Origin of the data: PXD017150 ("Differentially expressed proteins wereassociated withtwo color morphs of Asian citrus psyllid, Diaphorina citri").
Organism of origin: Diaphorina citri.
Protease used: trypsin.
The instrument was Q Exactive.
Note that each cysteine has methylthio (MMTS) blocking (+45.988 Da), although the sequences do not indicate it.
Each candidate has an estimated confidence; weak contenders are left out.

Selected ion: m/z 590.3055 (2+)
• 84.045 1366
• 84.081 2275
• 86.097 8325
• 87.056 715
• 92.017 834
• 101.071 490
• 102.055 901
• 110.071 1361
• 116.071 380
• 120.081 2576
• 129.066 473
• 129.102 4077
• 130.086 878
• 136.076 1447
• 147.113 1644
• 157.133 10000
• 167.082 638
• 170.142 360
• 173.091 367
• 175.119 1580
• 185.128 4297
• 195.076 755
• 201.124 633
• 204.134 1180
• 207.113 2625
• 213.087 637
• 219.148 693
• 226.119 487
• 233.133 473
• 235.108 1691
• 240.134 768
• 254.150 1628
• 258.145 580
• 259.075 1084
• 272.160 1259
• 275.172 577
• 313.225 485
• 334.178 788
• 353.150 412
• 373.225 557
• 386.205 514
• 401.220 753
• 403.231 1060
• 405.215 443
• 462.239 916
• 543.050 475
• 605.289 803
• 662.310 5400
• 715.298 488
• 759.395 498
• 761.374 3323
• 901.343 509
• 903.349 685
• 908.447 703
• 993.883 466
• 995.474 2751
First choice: AISFVGSDQAGK
Certainty: 99%
Mods: none; Theoretical neutral mass: 1178.5932 Da; Mass error: +2.8 ppm; Matched intensity: 76%; Bond coverage: 9 of 11; Protein: Probable methylmalonate-semialdehyde/malonate-semialdehyde dehydrogenase [acylating], mitochondrial (LOC103509607, A0A3Q0ITV5); Observed mass: 1178.596 Da; Stretches of unproven order: A1-I2, S7-D8
Assigned peaks: 84.05 (immonium Q-NH3); 84.08 (immonium K-NH3); 86.10 (immonium L/I); 101.07 (immonium Q); 120.08 (immonium F); 129.07 (internal AG); 129.10 (y1-H2O); 130.09 (y1-NH3); 147.11 (y1); 157.13 (a2); 185.13 (b2); 201.12 (internal IS); 204.13 (y2); 207.11 (internal SF-CO); 235.11 (internal SF); 254.15 (b3-H2O); 258.15 (y3-NH3); 272.16 (b3); 275.17 (y3); 334.18 (internal SFV); 386.21 (y4-NH3); 401.22 (b4-H2O); 403.23 (y4); 605.29 (y6); 662.31 (y7); 761.37 (y8); 908.45 (y9); 995.47 (y10)